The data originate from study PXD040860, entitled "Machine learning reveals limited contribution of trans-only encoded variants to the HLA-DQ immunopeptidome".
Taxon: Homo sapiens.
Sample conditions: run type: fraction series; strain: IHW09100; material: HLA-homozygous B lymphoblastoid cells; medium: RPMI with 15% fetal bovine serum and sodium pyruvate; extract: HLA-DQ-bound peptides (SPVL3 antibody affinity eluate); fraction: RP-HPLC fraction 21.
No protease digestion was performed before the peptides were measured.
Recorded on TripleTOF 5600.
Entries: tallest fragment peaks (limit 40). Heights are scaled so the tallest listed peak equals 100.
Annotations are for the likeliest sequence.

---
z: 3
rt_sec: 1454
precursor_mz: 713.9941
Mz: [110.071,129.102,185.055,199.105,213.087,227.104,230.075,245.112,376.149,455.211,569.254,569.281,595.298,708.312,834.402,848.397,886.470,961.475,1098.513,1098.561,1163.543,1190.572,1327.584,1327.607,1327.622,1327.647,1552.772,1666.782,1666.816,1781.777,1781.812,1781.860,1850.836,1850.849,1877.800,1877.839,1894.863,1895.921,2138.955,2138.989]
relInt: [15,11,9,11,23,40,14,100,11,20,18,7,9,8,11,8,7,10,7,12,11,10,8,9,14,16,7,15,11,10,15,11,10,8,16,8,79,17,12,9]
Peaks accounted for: [(245.11, "y2"), (230.08, "b2"), (1190.57, "b10"), (1327.61, "b11"), (1666.78, "b14"), (1781.81, "b15"), (227.10, "y2-H2O"), (569.25, "y5-H2O"), (1877.84, "b16-H2O"), (708.31, "prec-NH3^3+"), (213.09, "internal-PD"), (376.15, "internal-PDY"), (455.21, "internal-PEID"), (110.07, "imm(H)")]
Possible peptides:
  DNPDYKGTWIHPEIDNPE [probable, 90%]
Modifications: none
Molecular formula: C95H134N24O33
Precursor mass error: +2.8 ppm
Backbone bonds with an ion: 6 of 17
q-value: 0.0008
From protein: Calreticulin (CALR, P27797)
Location: 281-298
Organism: Homo sapiens
Measured neutral mass: 2138.960 Da